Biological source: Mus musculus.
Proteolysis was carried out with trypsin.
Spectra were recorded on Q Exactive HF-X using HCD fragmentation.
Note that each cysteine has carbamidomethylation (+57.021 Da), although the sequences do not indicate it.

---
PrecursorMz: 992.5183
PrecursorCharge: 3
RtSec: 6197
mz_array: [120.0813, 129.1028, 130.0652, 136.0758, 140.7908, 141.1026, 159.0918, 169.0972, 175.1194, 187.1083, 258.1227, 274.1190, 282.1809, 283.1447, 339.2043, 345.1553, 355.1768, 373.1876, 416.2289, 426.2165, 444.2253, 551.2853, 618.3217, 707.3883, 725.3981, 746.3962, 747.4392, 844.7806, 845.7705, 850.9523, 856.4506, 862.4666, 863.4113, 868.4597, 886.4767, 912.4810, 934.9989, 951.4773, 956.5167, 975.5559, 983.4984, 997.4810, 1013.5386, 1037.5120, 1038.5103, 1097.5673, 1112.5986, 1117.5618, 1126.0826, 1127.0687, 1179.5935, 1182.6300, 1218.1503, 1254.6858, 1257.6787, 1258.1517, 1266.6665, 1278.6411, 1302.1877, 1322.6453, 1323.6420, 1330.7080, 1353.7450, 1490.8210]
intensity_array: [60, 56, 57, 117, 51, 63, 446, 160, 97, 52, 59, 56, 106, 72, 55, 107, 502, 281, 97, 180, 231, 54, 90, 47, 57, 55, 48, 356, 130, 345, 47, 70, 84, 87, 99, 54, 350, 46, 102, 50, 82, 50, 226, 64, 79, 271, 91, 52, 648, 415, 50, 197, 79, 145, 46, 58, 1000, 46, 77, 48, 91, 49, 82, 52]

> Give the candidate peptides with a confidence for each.
VSWAPALGPDSALGYHVQLGPLQGGSLER
Probability correct: 0.99

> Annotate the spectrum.
136.0758: immonium Y, 159.0918: immonium W, 169.0972: b2-H2O, 175.1194: y1, 187.1083: b2, 258.1227: int(WA), 274.1190: int(SW), 282.1809: int(PAL), 339.2043: int(PLQ), 345.1553: int(SWA), 355.1768: b3-H2O, 373.1876: b3, 416.2289: a4, 426.2165: b4-H2O, 444.2253: b4, 551.2853: int(PALGPD), 618.3217: y6, 707.3883: b7-H2O, 725.3981: b7, 868.4597: y26+++, 956.5167: y9, 1013.5386: y10, 1097.5673: y21++, 1117.5618: y22-NH3++, 1126.0826: y22++, 1182.6300: y23++, 1218.1503: y24++, 1254.6858: y12, 1258.1517: y25-NH3++, 1266.6665: y25++, 1302.1877: y26++, 1353.7450: y13, 1490.8210: y14